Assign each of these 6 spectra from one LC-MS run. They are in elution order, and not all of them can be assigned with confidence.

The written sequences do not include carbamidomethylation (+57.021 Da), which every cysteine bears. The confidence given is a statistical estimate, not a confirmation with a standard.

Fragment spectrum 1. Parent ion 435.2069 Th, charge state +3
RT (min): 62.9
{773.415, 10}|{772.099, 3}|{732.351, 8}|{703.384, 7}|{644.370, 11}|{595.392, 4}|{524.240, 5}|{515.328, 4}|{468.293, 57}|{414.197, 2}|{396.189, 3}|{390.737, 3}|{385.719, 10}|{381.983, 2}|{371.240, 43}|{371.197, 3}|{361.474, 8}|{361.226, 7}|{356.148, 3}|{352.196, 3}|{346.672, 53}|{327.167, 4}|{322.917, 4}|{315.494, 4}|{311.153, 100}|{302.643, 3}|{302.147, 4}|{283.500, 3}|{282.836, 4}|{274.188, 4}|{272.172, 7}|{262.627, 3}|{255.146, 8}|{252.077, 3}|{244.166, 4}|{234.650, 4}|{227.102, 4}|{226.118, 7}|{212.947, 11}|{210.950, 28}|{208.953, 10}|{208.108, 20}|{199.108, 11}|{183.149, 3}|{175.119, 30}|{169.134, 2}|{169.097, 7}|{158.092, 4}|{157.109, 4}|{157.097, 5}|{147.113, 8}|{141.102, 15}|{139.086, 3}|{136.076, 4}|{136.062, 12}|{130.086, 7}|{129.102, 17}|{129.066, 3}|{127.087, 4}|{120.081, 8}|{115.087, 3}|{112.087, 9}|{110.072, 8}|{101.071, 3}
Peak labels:
175.119: y1 +R
274.188: y2 +V
371.240: y3 +P
468.293: y4 +P
234.650: y4 2+
732.351: y6 +S[Phospho]P
169.097: b2 +AP
157.109: y1-H2O
158.092: y1-NH3
141.102: a2
327.167: internal PQT
414.197: internal PQTS
101.071: immonium Q
112.087: immonium R-NH3
Sequences that fit:
1. APQTSSS[Phospho]PPPVR [weak]
2. APQTS[Phospho]SSPPPVR [very weak]
3. APQTSS[Phospho]SPPPVR [very weak]
4. APQT[Phospho]SSSPPPVR [very weak]
The doubt is over which residue is modified.

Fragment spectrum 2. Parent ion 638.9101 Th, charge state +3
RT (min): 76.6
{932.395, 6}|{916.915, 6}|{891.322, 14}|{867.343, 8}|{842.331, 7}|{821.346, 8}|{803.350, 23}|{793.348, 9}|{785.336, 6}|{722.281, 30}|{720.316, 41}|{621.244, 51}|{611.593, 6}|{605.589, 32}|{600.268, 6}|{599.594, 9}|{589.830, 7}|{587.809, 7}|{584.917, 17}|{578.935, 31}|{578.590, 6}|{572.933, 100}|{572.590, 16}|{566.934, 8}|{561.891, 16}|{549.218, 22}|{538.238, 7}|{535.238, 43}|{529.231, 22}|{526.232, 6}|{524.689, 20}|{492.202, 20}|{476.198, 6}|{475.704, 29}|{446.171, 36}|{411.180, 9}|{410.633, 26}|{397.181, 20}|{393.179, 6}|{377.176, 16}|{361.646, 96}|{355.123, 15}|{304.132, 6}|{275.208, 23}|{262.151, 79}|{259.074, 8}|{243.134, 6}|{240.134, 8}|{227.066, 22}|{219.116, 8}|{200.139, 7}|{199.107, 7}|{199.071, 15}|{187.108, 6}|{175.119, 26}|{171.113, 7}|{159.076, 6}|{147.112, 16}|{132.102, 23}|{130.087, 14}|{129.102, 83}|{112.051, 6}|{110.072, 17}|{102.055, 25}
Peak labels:
175.119: y1 +R
262.151: y2 +S
377.176: y3 +D
492.202: y4 +D
621.244: y5 +E
720.316: y6 +V
867.343: y7 +M[Oxidation]
538.238: b4
410.633: b6 2+ +S[Phospho]D
524.689: b8 2+ +VE
803.350: y7-CH4SO
932.395: y8-CH4SO
304.132: b5-H3PO4 2+
722.281: b6-H3PO4
361.646: b6-H3PO4 2+
821.346: b7-H3PO4
411.180: b7-H3PO4 2+
475.704: b8-H3PO4 2+
549.218: b9-H3PO4 2+
102.055: immonium E
110.072: immonium H
Sequences that fit:
1. HREDS[Phospho]DVEM[Oxidation]VEDDSR [very strong]
Formula: C70H112N23O36PS
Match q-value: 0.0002

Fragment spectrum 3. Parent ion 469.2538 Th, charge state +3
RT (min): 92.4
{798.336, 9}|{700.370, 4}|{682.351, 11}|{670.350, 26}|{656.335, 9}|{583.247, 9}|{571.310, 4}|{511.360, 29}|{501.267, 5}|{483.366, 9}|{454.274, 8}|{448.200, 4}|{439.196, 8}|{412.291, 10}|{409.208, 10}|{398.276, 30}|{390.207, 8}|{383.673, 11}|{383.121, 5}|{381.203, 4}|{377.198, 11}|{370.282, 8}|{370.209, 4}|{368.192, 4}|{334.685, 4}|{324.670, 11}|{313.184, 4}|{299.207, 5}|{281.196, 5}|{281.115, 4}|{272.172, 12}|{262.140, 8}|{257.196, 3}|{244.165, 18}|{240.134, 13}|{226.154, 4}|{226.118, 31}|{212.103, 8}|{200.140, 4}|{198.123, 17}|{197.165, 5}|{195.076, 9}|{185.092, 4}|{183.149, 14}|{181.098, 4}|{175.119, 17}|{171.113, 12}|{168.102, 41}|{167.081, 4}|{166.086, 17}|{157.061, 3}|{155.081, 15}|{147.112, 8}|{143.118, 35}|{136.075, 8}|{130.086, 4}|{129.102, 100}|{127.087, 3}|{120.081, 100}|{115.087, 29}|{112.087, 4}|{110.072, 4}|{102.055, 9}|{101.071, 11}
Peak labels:
147.112: y1 +K
244.165: y2 +P
583.247: y5 +ATS[Phospho]
798.336: y8 +GGT
448.200: y9 2+ +P
200.140: b2 +KA
299.207: b3 +V
398.276: b4 +V
511.360: b5 +L
129.102: y1-H2O
130.086: y1-NH3
226.154: y2-H2O
313.184: y3-H3PO4
439.196: y9-H2O 2+
281.196: b3-H2O
370.282: a4
483.366: a5
Sequences that fit:
1. KAVVLPGGTATS[Phospho]PK [strong]
2. KAVVLPGGTAT[Phospho]SPK [very weak]
The doubt is over which residue is modified.
Formula: C59H105N16O21P
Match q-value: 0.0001

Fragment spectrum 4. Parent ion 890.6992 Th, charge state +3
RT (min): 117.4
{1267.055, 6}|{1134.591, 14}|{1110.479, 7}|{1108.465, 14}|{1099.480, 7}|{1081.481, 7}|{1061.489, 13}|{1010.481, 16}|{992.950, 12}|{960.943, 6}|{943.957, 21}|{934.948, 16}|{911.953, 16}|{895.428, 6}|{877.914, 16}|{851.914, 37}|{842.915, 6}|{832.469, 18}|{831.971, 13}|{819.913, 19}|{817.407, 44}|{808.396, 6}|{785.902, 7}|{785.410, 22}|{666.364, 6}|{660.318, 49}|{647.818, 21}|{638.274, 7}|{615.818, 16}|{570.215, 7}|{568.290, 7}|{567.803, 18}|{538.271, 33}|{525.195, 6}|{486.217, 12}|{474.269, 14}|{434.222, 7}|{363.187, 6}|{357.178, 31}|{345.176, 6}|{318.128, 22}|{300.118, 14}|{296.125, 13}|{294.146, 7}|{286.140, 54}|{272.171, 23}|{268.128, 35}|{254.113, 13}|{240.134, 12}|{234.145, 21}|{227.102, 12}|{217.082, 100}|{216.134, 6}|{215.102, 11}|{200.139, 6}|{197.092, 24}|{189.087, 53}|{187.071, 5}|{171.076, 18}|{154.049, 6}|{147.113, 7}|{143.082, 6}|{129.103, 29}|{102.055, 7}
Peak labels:
147.113: y1 +K
294.146: y2 +M[Oxidation]
538.271: y4 +PF
666.364: y5 +K
1134.591: y9
567.803: y9 2+
647.818: y10 2+ +C
817.407: y13 2+ +PEI
992.950: y16 2+ +PSS[Phospho]
217.082: b2 +SE
318.128: b3 +T
129.103: y1-H2O
474.269: y4-CH4SO
615.818: y10-CH4SO 2+
785.410: y13-CH4SO 2+
808.396: y13-H2O 2+
851.914: y14-H3PO4 2+
895.428: y15-H3PO4 2+
943.957: y16-H3PO4 2+
960.943: y16-CH4SO 2+
300.118: b3-H2O
189.087: a2
102.055: immonium E
Sequences that fit:
1. SETSS[Phospho]NPSS[Phospho]PEICPNKEKPFM[Oxidation]K [weak]
2. SETS[Phospho]SNPSS[Phospho]PEICPNKEKPFM[Oxidation]K [weak]
The doubt is over which residue is modified.

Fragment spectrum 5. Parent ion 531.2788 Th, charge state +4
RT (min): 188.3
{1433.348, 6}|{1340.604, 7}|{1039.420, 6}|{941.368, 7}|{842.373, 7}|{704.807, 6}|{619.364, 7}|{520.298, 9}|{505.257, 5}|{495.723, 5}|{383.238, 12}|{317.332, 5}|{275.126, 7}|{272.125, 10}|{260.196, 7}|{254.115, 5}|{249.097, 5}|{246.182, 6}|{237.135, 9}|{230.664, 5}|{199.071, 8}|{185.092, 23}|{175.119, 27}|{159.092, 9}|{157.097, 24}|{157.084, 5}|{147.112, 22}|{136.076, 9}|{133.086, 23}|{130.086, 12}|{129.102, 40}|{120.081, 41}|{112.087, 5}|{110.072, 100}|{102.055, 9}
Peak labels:
147.112: y1 +K
246.182: y2 +V
383.238: y3 +H
520.298: y4 +H
619.364: y5 +V
185.092: b2 +SP
272.125: b3 +S
129.102: y1-H2O
130.086: y1-NH3
254.115: b3-H2O
157.097: a2
237.135: internal VH
275.126: internal HH
102.055: immonium E
110.072: immonium H
120.081: immonium F
Sequences that fit:
1. SPSELFAQHIVT[Phospho]IVHHVK [weak]
2. SPS[Phospho]ELFAQHIVTIVHHVK [very weak]
The doubt is over which residue is modified.

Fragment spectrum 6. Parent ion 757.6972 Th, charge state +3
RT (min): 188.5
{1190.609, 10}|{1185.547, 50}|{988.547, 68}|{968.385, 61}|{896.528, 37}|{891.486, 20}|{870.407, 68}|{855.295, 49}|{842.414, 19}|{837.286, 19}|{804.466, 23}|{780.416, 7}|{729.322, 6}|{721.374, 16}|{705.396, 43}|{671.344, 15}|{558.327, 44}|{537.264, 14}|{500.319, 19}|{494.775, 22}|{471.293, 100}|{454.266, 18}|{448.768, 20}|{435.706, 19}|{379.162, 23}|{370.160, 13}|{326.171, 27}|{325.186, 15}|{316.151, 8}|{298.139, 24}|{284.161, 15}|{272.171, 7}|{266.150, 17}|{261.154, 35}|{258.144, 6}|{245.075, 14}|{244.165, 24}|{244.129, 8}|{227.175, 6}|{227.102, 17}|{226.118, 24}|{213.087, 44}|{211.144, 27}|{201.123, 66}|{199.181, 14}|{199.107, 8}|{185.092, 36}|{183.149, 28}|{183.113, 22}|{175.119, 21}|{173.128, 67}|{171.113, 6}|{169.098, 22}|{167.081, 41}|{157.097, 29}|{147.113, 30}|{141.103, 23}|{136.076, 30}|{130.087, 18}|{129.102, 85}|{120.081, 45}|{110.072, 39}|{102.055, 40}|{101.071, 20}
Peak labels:
147.113: y1 +K
261.154: y2 +N
471.293: y4 +PL
558.327: y5 +S
705.396: y6 +F
804.466: y7 +V
891.486: y8 +S
988.547: y9 +P
494.775: y9 2+
1190.609: y11 +SD
855.295: b8
968.385: b9 +I
129.102: y1-H2O
130.087: y1-NH3
244.129: y2-NH3
454.266: y4-NH3
837.286: b8-H2O
379.162: b8-H3PO4 2+
870.407: b9-H3PO4
435.706: b9-H3PO4 2+
1185.547: b12-H3PO4
157.097: internal PS-CO
167.081: internal PS-H2O
173.128: internal LS-CO
183.113: internal LS-H2O
183.149: internal PL-CO
185.092: internal PS
199.181: internal IL-CO
201.123: internal LS
211.144: internal PL
213.087: internal DP
227.175: internal IL
266.150: internal PSV-H2O
284.161: internal PSV
298.139: internal LSD-H2O
316.151: internal LSD
325.186: internal PLN
120.081: immonium F
Sequences that fit:
1. SGS[Phospho]DRNSAILSDPSVFSPLNK [weak]
2. S[Phospho]GSDRNSAILSDPSVFSPLNK [very weak]
3. SGSDRNS[Phospho]AILSDPSVFSPLNK [very weak]
The doubt is over which residue is modified.

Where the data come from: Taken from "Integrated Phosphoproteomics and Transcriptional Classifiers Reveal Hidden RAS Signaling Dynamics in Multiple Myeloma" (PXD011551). The specimen is from Homo sapiens. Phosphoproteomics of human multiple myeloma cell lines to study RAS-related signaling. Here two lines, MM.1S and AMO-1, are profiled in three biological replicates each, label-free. The digestion used trypsin. Spectra were acquired by HCD fragmentation; the instrument was Q Exactive Plus.